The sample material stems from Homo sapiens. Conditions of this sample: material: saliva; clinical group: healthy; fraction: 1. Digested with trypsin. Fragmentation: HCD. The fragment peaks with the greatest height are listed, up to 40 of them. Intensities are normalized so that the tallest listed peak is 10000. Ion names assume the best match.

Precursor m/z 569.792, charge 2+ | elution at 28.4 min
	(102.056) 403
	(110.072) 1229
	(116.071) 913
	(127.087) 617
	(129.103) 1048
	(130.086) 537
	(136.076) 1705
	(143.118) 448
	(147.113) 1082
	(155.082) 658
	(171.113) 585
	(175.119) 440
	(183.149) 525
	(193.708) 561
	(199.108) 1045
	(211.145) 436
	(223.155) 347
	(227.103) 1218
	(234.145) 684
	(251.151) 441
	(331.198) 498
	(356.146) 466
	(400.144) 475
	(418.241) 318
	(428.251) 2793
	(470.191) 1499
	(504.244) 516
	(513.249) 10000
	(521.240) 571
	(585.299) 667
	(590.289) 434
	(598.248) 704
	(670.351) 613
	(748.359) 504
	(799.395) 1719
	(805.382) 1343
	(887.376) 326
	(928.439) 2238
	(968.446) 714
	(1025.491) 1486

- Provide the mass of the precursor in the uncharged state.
  The calculation (m/z − 1.00728) × 2 returns 1137.569 Da.

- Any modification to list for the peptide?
  None to report.

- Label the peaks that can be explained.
  y_1 147.113, y_2 234.145, y_3 331.198, y_4 428.251, y_6 670.351, y_7 799.395, y_8 928.439, y_9 1025.491, y_9++ 513.249, b_2 211.145, y_1-H2O 129.103, y_1-NH3 130.086, y_9-H2O++ 504.244, a_2 183.149, internal-PE-CO 199.108, internal-PE 227.103, internal-PEE 356.146, internal-PEEN 470.191, internal-PEENQ 598.248, immonium E 102.056

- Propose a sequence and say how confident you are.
  1) IPEENQPPSK - 99%